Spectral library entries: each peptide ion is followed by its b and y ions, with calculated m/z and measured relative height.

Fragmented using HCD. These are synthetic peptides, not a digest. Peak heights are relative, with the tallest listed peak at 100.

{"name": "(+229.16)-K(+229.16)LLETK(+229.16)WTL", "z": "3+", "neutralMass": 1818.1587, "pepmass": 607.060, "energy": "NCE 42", "mz": [132.102, 233.150, 294.218, 350.760, 407.302, 419.229, 471.823, 522.347, 587.428, 700.512, 700.976, 776.487, 794.016, 813.596, 877.534, 942.639, 1006.577, 1043.687, 1119.661, 1232.745], "rel": [7, 20, 95, 100, 71, 3, 76, 33, 36, 21, 32, 32, 3, 11, 24, 21, 22, 11, 16, 11], "annotation": ["y1", "y2", "b1++", "b2++", "b3++", "y3", "b4++", "b5++", "b1", "b2", "b6++", "y4", "b7++", "b3", "y5", "b4", "y6", "b5", "y7", "y8"]}

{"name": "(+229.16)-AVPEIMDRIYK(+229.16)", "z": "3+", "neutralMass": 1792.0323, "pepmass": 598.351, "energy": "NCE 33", "mz": [301.207, 326.715, 376.276, 400.276, 404.766, 462.279, 539.339, 571.315, 584.341, 626.371, 627.858, 652.423, 697.389, 709.389, 739.455, 746.923, 808.524, 870.496, 985.523, 1393.771], "rel": [27, 2, 24, 58, 92, 2, 44, 25, 100, 56, 4, 27, 61, 4, 25, 19, 3, 4, 17, 3], "annotation": ["b1", "y3++", "y1", "b2", "y4++", "y5++", "y2", "b8++", "y7++", "b4", "b9++", "y3", "y9++", "b10++", "b5", "y10++", "y4", "b6", "b7", "y9"]}

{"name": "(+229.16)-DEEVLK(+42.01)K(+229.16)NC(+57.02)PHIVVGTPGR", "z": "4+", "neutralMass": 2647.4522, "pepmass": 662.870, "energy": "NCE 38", "mz": [175.119, 329.193, 345.197, 430.241, 448.271, 468.275, 474.240, 486.285, 487.262, 493.274, 516.801, 539.629, 586.331, 603.282, 617.666, 655.361, 671.903, 682.733, 685.399, 688.383, 702.351, 721.406, 728.924, 768.761, 798.483, 808.940, 815.435, 825.454, 832.467, 917.520, 925.995, 935.542, 985.540, 1032.595], "rel": [16, 15, 8, 5, 5, 3, 7, 5, 38, 4, 4, 29, 64, 25, 69, 18, 31, 2, 100, 11, 34, 6, 36, 3, 40, 50, 12, 4, 27, 5, 8, 6, 3, 7], "annotation": ["y1", "y3", "b1", "y4", "b7+++", "y9++", "b2", "b8+++", "y5", "b6++", "y10++", "b9+++", "y6", "b3", "b11+++", "b12+++", "b7++", "y16+++", "y7", "b13+++", "b4", "b14+++", "b8++", "y18+++", "y8", "b9++", "b5", "b18+++", "y13++", "y14++", "b11++", "y9", "b6", "y10"]}

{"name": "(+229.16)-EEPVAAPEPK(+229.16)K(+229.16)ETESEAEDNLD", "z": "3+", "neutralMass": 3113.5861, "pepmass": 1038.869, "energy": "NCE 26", "mz": [247.129, 359.213, 361.172, 476.199, 488.255, 676.278, 684.377, 753.932, 755.414, 826.451, 892.353, 932.561, 997.082, 1032.031, 1047.606, 1052.546, 1112.127, 1122.443, 1145.078, 1155.643, 1180.597, 1216.116, 1220.165, 1255.683, 1314.176, 1320.205, 1377.718, 1378.698], "rel": [5, 25, 3, 3, 90, 3, 15, 12, 30, 48, 5, 10, 23, 100, 8, 48, 18, 3, 33, 5, 15, 12, 10, 5, 30, 8, 5, 5], "annotation": ["y2", "b1", "y3", "y4", "b2", "y6", "b4", "b10++", "b5", "b6", "y8", "b11++", "b12++", "y14++", "b13++", "b8", "b14++", "y10", "y16++", "b15++", "y17++", "y18++", "b16++", "b17++", "y20++", "b18++", "b19++", "y21++"]}

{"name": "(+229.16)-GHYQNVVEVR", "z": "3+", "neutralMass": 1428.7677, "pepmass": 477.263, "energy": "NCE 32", "mz": [175.119, 212.629, 274.187, 287.192, 294.161, 358.190, 403.230, 415.211, 424.251, 464.746, 502.298, 514.280, 578.801, 587.314, 601.367, 715.410, 829.415, 843.468, 1006.532], "rel": [14, 12, 45, 7, 9, 50, 21, 68, 100, 23, 63, 3, 3, 39, 25, 62, 5, 14, 2], "annotation": ["y1", "b2++", "y2", "b1", "b3++", "b4++", "y3", "b5++", "b2", "b6++", "y4", "b7++", "b8++", "b3", "y5", "y6", "b5", "y7", "y8"]}

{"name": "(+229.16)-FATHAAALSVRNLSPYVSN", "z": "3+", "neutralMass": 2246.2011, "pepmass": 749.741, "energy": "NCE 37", "mz": [133.061, 220.093, 319.161, 343.695, 377.239, 379.213, 414.732, 448.276, 450.250, 506.793, 549.323, 550.309, 579.277, 677.893, 686.382, 734.915, 757.419, 791.457, 828.457, 834.973, 883.499, 899.494, 900.474, 965.031, 1012.578, 1014.565, 1235.638], "rel": [49, 66, 9, 100, 22, 85, 80, 22, 53, 11, 60, 18, 13, 15, 25, 30, 14, 28, 7, 91, 11, 6, 3, 56, 4, 6, 4], "annotation": ["y1", "y2", "y3", "b4++", "b1", "b5++", "b6++", "b2", "b7++", "b8++", "b3", "b9++", "y5", "b11++", "b4", "b12++", "b5", "b13++", "b6", "b14++", "b15++", "b7", "y17++", "b16++", "b8", "b17++", "y11"]}

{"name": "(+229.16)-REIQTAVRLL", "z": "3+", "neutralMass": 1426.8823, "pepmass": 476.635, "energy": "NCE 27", "mz": [132.102, 193.639, 245.186, 258.161, 286.200, 314.703, 336.724, 378.732, 429.256, 457.295, 464.774, 500.355, 514.309, 571.393, 628.398, 672.440, 800.499, 913.583], "rel": [41, 12, 41, 93, 15, 29, 12, 71, 37, 51, 88, 61, 46, 76, 27, 100, 20, 22], "annotation": ["y1", "b1++", "y2", "b2++", "y5++", "b3++", "y6++", "b4++", "b5++", "y8++", "b6++", "y4", "b7++", "y5", "b3", "y6", "y7", "y8"]}

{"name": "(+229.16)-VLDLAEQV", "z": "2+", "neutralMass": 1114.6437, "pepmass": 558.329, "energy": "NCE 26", "mz": [118.086, 246.145, 375.187, 557.350, 670.434, 741.471, 870.513, 998.572], "rel": [2, 19, 2, 16, 56, 100, 70, 6], "annotation": ["y1", "y2", "y3", "b3", "b4", "b5", "b6", "b7"]}

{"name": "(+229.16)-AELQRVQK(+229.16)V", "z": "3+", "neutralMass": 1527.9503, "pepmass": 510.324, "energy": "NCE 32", "mz": [118.086, 301.207, 351.739, 414.250, 429.790, 430.250, 463.785, 475.344, 493.819, 527.814, 543.334, 550.361, 603.403, 614.882, 671.393, 702.471], "rel": [4, 25, 8, 65, 6, 100, 12, 69, 8, 10, 88, 75, 86, 22, 27, 55], "annotation": ["y1", "b1", "y4++", "b5++", "y5++", "b2", "b6++", "y2", "y6++", "b7++", "b3", "y7++", "y3", "y8++", "b4", "y4"]}